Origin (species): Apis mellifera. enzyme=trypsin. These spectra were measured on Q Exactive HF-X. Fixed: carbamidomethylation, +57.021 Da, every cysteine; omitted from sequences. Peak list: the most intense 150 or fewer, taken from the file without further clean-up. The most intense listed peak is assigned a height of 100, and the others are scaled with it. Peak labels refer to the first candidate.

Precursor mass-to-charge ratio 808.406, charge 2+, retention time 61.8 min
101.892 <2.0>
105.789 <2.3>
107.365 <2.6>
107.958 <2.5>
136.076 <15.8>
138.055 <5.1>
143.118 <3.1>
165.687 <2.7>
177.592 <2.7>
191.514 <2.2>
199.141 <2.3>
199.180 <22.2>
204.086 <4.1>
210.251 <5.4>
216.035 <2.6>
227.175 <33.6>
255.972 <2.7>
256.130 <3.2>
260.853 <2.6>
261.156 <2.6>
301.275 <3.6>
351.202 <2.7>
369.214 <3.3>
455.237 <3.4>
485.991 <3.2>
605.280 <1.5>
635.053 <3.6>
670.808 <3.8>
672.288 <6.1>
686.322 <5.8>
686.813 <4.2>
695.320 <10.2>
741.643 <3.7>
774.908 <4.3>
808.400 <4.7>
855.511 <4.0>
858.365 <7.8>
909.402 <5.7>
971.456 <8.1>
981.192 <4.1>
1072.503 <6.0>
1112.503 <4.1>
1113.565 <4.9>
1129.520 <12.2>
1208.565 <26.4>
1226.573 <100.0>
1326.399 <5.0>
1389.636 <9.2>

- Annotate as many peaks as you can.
  - immonium Y, 136.08
- a2, 199.18
- b2, 227.18
- int. PGT, 256.13
- y2, 261.16
- int. PGTL, 369.21
- y4, 455.24
- y11-NH3^2, 605.28
- y6, 672.29
- y12-H2O^2, 686.32
- y12-NH3^2, 686.81
- y12^2, 695.32
- y7, 858.37
- y8, 971.46
- y9, 1072.50
- y10-NH3, 1112.50
- y10, 1129.52
- y11-H2O, 1208.57
- y11, 1226.57
- y12, 1389.64

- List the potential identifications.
  1. IIYPGTLWCGHGNK	very strong

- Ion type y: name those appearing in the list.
  y2, y4, y6, y7, y8, y9, y10, y11 and y12.

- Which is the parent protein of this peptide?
  Phospholipase A2 (P00630), residues 34 to 47.